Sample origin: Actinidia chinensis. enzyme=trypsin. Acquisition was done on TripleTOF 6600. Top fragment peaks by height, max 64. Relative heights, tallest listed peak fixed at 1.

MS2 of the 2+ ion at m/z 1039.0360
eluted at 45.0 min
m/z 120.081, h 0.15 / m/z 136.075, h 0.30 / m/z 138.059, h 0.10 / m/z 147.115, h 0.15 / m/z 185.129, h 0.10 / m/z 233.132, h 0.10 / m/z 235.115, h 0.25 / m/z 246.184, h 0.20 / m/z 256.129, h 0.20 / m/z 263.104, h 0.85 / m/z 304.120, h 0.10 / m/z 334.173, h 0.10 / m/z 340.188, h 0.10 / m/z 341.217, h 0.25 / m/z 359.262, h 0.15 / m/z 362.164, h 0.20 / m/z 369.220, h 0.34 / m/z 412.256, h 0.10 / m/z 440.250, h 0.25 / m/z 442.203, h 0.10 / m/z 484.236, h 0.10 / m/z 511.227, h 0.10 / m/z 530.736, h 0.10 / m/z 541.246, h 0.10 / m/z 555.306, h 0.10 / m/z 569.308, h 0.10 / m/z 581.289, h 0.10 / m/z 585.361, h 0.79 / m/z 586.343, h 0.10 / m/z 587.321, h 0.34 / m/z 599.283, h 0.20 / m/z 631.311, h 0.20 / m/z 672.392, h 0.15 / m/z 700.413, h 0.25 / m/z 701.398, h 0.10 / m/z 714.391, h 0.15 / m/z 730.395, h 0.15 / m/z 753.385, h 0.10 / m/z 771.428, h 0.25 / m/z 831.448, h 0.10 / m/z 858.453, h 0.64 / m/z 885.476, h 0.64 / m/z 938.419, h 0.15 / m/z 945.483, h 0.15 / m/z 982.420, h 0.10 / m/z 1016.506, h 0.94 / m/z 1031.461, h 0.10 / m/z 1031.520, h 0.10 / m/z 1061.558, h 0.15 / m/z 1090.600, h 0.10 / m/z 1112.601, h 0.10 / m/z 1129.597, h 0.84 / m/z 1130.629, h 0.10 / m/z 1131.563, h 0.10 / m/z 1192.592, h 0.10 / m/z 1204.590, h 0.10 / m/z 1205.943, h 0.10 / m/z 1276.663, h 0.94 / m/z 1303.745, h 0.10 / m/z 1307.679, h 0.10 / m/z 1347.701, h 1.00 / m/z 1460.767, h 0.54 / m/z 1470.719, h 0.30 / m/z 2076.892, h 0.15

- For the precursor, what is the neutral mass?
  Neutral mass: 2076.057 Da; formula: (m/z − 1.00728) × 2.

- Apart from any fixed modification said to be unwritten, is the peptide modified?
  Negative.

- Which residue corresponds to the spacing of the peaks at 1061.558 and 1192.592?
  Here the gap is 131.034, a match for methionine (M) with its residue mass of 131.040.

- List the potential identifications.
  {"DFVPSALAFLMNGEPEIVK": "99%"}

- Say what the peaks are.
  120.081 -> imm(F) | 147.115 -> y_1 | 185.129 -> internal AL | 246.184 -> y_2 | 256.129 -> internal PSA | 263.104 -> b_2 | 334.173 -> a_3 | 340.188 -> internal PEI | 359.262 -> y_3 | 440.250 -> internal PSALA | 585.361 -> y_5 | 587.321 -> internal PSALAF | 599.283 -> b_6-H2O | 714.391 -> y_6 | 771.428 -> y_7 | 858.453 -> y_16++ | 885.476 -> y_8 | 1016.506 -> y_9 | 1061.558 -> b_10 | 1129.597 -> y_10 | 1192.592 -> b_11 | 1276.663 -> y_11 | 1347.701 -> y_12 | 1460.767 -> y_13

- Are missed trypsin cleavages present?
  No missed cleavages.